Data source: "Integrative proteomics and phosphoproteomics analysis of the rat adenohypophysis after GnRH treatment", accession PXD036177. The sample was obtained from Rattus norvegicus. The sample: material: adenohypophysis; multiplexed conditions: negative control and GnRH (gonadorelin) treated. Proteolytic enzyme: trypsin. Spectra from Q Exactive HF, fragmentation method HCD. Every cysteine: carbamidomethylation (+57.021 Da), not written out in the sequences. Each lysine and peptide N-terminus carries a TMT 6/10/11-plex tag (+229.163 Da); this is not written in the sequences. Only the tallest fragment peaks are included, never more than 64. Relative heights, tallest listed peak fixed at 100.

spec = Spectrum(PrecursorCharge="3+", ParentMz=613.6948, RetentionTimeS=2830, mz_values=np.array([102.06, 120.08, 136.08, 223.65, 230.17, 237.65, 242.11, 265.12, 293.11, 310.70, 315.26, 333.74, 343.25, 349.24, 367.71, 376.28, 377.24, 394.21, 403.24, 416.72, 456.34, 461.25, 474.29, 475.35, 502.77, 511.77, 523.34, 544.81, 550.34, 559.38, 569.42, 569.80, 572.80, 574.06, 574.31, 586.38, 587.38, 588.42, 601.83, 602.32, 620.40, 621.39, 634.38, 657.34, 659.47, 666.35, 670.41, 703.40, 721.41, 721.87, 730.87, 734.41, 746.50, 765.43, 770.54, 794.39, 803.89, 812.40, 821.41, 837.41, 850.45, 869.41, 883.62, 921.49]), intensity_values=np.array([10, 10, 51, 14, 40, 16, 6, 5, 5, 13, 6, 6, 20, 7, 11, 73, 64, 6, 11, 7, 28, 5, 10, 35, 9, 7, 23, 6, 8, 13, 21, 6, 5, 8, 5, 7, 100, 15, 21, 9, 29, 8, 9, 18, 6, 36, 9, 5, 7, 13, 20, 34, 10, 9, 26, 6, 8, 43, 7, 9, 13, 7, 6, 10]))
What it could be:
  GLSFSEATASALVK, almost certain
Mods: only the fixed ones; From protein: Gamma-adducin (Add3, Q62847); Residues: 178-191; Neutral mass: 1838.063 Da; Order not fixed by the main ion series: G1-F4, T8-A9
Annotated peaks: 102.06: imm E; 120.08: imm F; 230.17: intact tag; 376.28: y1+; 475.35: y2+; 588.42: y3+; 634.38: b4+; 659.47: y4+; 703.40: b5-H2O+; 721.41: b5+; 746.50: y5+; 850.45: b6+; 921.49: b7+